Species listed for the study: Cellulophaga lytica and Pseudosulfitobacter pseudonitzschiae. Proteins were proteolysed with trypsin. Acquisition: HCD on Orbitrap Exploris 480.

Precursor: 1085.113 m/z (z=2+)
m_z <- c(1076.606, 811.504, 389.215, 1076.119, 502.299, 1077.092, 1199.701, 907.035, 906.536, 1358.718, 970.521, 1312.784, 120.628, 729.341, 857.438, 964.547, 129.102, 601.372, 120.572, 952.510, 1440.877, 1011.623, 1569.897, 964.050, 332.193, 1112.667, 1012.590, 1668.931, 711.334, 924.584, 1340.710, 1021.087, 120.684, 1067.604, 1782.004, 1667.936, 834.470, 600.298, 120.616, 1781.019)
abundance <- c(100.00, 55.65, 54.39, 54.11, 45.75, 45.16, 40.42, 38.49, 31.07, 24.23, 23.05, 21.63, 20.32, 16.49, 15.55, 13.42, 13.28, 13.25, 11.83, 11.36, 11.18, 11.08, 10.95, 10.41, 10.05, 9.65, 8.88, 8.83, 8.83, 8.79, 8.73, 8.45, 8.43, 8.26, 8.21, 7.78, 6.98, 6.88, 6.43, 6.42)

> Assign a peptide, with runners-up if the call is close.
EIDGGKEKISTSLPLVIGGQK
Posterior probability: 99%

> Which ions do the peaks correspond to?
332.193 y3 +GQK | 389.215 y4 +G | 502.299 y5 +I | 601.372 y6 +V | 811.504 y8 +PL | 924.584 y9 +L | 1011.623 y10 +S | 1112.667 y11 +T | 1199.701 y12 +S | 1312.784 y13 +I | 1440.877 y14 +K | 906.536 y18^2+ | 964.050 y19^2+ +D | 600.298 b6 | 729.341 b7 +E | 857.438 b8 +K | 970.521 b9 +I | 1358.718 b13 | 1667.936 b16 +PLV | 834.470 b16^2+ | 1781.019 b17 +I | 129.102 y1-18 | 711.334 b7-18 | 952.510 b9-18 | 1340.710 b13-18 | 1076.606 precursor-17^2+ | 907.035 y18^2+ 13C | 964.547 y19^2+ 13C | 1668.931 b16 13C

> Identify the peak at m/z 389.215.
Assignment for m/z 389.215: y4, i.e. the last 4 residues (GGQK), charge 1+.

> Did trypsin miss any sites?
Missed after K6 and K8; count 2.